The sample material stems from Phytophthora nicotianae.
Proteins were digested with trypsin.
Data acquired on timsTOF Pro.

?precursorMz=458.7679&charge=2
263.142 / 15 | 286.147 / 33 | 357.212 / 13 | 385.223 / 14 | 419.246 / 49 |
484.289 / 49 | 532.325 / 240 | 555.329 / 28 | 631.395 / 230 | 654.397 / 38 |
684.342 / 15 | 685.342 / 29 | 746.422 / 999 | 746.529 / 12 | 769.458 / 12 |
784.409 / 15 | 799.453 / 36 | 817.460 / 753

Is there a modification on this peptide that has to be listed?
No, none to report.

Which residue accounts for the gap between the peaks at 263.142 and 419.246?
The interval measures 156.104 and matches arginine (R), residue mass 156.101.

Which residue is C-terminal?
F (phenylalanine).

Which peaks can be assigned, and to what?
y2+: 263.142
y3+: 419.246
y4+: 532.325
y5+: 631.395
y6+: 746.422
y7+: 817.460
b6+: 654.397
y7-H2O+: 799.453
DVIR internal: 484.289

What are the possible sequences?
1) VADVIRPF (very strong, 99%)